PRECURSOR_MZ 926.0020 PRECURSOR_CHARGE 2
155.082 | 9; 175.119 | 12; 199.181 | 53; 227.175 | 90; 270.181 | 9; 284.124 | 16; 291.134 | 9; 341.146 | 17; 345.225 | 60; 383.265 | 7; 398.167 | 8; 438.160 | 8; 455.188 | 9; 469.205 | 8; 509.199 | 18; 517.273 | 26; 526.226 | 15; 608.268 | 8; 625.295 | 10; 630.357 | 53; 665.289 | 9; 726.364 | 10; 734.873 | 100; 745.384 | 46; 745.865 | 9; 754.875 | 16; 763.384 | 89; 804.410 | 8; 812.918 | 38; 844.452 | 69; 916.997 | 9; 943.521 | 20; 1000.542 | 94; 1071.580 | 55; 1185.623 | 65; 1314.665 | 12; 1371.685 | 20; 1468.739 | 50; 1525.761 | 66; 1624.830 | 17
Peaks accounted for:
- 175.119: y1
- 345.225: y3
- 517.273: y5
- 630.357: y6
- 745.384: y7
- 844.452: y8
- 943.521: y9
- 1000.542: y10
- 1071.580: y11
- 1185.623: y12
- 1314.665: y13
- 1371.685: y14
- 1468.739: y15
- 734.873: y15++
- 1525.761: y16
- 763.384: y16++
- 1624.830: y17
- 812.918: y17++
- 227.175: b2
- 383.265: b4
- 726.364: y15-NH3++
- 754.875: y16-NH3++
- 804.410: y17-NH3++
- 199.181: a2
- 916.997: parent-H2O++
- 155.082: GP internal
- 270.181: LVG internal
- 284.124: PGE internal
- 341.146: GPGE internal
- 398.167: PGEN internal
- 469.205: PGENA internal
- 526.226: PGENAG internal
ID: ILVGPGENAGVVDLGDGLR
Assignment confidence: 99%
Alternative assignments: -
Modified residues: none | Formula: C80H135N23O27 | Precursor error: -0.2 ppm | Intensity explained: 94% | Backbone bonds with an ion: 15 of 18 | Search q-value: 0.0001 | Protein: Phosphoribosylformylglycinamidine synthase subunit PurL (purL, P72644) | Location: 66-84 | Taxon: Synechocystis sp. | Residues the ladder does not order: G15-D16, G17-L18

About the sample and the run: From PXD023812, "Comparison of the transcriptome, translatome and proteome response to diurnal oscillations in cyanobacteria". The sample material stems from Synechocystis sp. PCC 6803 substr. GT-I. Protease: trypsin. Instrument: Q Exactive HF, HCD.